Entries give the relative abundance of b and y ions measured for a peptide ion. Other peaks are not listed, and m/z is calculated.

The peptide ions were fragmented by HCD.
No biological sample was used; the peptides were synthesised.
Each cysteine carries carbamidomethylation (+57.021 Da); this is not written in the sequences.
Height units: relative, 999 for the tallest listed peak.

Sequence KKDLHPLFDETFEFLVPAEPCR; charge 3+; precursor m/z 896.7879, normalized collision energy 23
129.102 15 b2++
175.119 17 y1
365.171 150 y6++
414.705 37 y7++
432.202 50 y3
612.325 7 b10++
622.367 49 b5
632.282 14 y5
662.848 18 b11++
729.335 990 y6
736.383 61 b12++
800.904 165 b13++
828.403 220 y7
874.438 244 b14++
930.980 505 b15++
941.487 98 y8
980.514 999 b16++
1029.041 19 b17++
1088.556 49 y9
1129.081 21 b19++
1217.598 18 y10

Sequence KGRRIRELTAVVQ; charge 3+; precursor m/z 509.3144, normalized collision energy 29
147.076 596 y1
246.145 186 y2
384.259 38 b6++
448.780 11 b7++
591.365 165 b10++
640.899 838 b11++
690.433 999 b12++
699.420 32 y12++

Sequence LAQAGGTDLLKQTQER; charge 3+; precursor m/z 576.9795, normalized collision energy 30
175.119 165 y1
185.128 217 b2
313.187 181 b3
395.214 36 y6++
432.220 49 y3
451.756 56 y7++
498.267 28 b6
508.298 56 y8++
533.268 92 y4
565.812 54 y9++
616.336 69 y10++
644.846 151 y11++
661.326 214 y5
673.357 804 y12++
708.876 999 y13++
772.905 360 y14++
789.421 162 y6
808.424 342 y15++

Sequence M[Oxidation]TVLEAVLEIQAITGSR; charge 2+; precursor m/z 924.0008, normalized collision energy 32
175.119 193 y1
249.090 842 b2
319.172 93 y3
348.159 556 b3
420.220 258 y4
461.243 67 b4
533.304 81 y5
604.341 249 y6
732.400 219 y7
845.484 418 y8
974.527 602 y9
1087.611 999 y10
1186.679 501 y11
1257.716 860 y12
1386.759 711 y13
1499.843 600 y14
1598.911 57 y15

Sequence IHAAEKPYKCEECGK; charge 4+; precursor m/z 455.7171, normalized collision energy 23
147.113 7 y1
204.134 6 y2
251.150 241 b2
322.187 40 b3
325.685 30 b6++
346.863 4 b9+++
364.165 27 y3
374.211 10 b7++
390.835 295 y9+++
391.644 36 y6++
393.224 39 b4
400.206 17 b10+++
433.534 24 y10+++
443.220 13 b11+++
476.548 8 y11+++
486.234 13 b12+++
493.208 25 y4
500.227 68 y12+++
519.790 17 b9++
522.267 144 b5
523.906 999 y13+++
537.223 38 y8++
539.578 6 b13+++
558.585 16 b14+++
569.592 619 y14+++
585.750 481 y9++
622.250 13 y5
649.797 16 y10++
714.318 19 y11++
749.837 12 y12++
782.281 17 y6
785.355 6 y13++
910.376 5 y7